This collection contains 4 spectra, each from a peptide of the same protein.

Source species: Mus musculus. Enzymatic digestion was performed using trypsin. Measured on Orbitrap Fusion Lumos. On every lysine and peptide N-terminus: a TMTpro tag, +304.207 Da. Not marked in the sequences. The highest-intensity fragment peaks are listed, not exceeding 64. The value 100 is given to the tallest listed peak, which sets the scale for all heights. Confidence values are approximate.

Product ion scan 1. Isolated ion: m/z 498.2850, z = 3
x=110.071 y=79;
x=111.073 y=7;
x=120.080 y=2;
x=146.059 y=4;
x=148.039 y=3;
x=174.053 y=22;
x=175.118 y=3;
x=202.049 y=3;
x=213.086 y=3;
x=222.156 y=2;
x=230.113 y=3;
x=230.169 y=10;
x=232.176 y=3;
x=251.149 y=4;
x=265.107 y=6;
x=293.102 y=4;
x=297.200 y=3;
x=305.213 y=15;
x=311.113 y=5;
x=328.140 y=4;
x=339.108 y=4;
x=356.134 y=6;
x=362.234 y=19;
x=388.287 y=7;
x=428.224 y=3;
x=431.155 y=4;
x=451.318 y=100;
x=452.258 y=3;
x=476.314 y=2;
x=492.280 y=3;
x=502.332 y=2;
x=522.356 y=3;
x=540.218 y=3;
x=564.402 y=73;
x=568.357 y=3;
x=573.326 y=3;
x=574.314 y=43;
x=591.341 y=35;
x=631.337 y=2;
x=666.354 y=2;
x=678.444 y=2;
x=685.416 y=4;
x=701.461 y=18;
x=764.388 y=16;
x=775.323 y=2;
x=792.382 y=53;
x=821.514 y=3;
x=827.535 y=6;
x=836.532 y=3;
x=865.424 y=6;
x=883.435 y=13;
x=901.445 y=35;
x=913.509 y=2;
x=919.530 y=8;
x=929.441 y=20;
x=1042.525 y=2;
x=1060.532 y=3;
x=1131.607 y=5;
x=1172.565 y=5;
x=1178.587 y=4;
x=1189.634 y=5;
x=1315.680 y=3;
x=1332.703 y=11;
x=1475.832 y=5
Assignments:
451.318  y1
564.402  y2
701.461  y3
919.530  y4
1131.607  y6
362.234  b1
574.314  b3
792.382  b4
929.441  b5
1042.525  b6
764.388  a4
901.445  a5
492.280  precursor-H2O+++
213.086  internal-PD
251.149  internal-HL
328.140  internal-W[+31.9898]H-CO
356.134  internal-W[+31.9898]H
431.155  internal-PDW[+31.9898]
110.071  imm. H
305.213  whole tag
111.073  imm. H isotope
Possible peptides:
* GPDW[+31.9898]HLK 0.90

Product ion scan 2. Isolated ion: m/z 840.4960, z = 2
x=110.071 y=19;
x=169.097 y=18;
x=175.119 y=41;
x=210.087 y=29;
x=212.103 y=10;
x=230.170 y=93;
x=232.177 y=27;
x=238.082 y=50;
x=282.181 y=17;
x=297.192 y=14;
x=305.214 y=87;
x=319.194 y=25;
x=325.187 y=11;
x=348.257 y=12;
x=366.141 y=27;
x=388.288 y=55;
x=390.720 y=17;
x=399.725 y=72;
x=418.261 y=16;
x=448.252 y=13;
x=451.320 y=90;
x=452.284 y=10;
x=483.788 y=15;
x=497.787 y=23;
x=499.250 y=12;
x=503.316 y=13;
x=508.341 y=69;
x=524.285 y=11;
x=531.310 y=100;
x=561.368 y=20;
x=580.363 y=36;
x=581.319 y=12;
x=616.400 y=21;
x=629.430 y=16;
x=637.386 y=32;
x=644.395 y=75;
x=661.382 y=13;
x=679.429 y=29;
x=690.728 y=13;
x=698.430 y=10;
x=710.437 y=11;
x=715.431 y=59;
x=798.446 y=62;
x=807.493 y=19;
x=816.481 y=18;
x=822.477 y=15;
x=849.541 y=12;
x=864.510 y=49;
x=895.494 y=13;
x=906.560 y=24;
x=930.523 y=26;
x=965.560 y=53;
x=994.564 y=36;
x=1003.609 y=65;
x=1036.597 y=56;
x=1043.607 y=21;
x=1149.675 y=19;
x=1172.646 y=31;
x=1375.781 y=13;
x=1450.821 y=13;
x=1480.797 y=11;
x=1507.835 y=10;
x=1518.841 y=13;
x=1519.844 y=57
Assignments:
451.320  y1
508.341  y2
637.386  y3
807.493  y5
864.510  y6
965.560  y7
1036.597  y8
1149.675  y9
531.310  b2
644.395  b3
715.431  b4
816.481  b5
930.523  b7
1043.607  b8
1172.646  b9
503.316  a2
616.400  a3
305.214  whole tag
Possible peptides:
* PEIATGGLEGK 0.99

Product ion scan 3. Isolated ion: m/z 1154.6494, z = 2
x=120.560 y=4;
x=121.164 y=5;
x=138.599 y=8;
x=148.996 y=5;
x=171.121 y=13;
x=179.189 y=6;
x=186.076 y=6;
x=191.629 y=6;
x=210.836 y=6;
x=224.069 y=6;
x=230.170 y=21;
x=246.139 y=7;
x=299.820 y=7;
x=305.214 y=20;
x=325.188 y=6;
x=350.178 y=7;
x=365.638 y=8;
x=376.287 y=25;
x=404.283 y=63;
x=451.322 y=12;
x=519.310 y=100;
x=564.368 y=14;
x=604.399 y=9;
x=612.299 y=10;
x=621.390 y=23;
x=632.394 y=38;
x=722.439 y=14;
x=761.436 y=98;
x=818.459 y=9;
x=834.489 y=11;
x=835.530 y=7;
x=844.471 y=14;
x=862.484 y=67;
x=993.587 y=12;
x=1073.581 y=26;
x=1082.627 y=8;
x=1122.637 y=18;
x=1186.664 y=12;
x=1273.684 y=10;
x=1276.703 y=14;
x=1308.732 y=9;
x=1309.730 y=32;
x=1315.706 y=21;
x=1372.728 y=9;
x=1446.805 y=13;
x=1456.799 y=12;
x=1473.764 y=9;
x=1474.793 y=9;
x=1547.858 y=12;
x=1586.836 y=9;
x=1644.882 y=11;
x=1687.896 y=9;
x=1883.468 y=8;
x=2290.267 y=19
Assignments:
451.322  y1
564.368  y2
621.390  y3
722.439  y4
993.587  y7
1122.637  y8
1446.805  y11
1547.858  y12
404.283  b1
519.310  b2
632.394  b3
761.436  b4
862.484  b5
1073.581  b7
1186.664  b8
1315.706  b9
1372.728  b10
1473.764  b11
1687.896  b13
844.471  b5-H2O
376.287  a1
604.399  a3
834.489  a5
325.188  internal-PNL
612.299  internal-PNLEGT
305.214  whole tag
Possible peptides:
* VDIETPNLEGTLTGP[+15.9949]K 0.90

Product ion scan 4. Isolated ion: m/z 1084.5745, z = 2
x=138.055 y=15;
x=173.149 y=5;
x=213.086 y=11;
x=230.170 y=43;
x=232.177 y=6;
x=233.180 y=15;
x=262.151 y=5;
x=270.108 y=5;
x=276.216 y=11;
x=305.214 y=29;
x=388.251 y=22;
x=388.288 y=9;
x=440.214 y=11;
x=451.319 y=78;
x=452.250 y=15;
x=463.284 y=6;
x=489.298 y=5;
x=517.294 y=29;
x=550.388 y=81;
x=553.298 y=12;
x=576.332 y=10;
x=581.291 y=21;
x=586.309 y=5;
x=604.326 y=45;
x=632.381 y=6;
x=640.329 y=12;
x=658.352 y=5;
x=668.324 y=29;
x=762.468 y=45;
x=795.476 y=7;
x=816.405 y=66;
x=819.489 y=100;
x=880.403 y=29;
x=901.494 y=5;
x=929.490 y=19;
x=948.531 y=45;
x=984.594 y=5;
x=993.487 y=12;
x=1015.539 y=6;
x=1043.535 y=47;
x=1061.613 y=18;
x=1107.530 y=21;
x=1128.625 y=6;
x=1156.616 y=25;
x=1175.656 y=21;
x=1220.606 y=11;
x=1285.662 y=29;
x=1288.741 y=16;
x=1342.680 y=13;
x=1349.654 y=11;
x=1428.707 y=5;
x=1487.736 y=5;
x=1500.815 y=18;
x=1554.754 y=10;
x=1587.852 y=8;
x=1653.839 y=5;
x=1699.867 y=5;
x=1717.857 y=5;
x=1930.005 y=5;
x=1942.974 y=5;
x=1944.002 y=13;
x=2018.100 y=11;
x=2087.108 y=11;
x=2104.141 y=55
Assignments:
451.319  y1
550.388  y2
762.468  y4
819.489  y5
948.531  y6
1061.613  y7
1175.656  y8
1288.741  y9
1500.815  y11
1587.852  y12
452.250  b1
581.291  b2
668.324  b3
880.403  b5
993.487  b6
1107.530  b7
1220.606  b8
1349.654  b9
1699.867  y13-NH3
517.294  b2-CH4SO
604.326  b3-CH4SO
816.405  b5-CH4SO
929.490  b6-CH4SO
1043.535  b7-CH4SO
1156.616  b8-CH4SO
1285.662  b9-CH4SO
1342.680  b10-CH4SO
1554.754  b12-CH4SO
553.298  a2
640.329  a3
213.086  internal-PD
270.108  internal-GPD
440.214  internal-PDIN
305.214  whole tag
Possible peptides:
* M[+15.9949]ESPDINIEGPDVK 0.99

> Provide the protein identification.
AHNAK nucleoprotein (Ahnak, E9Q616).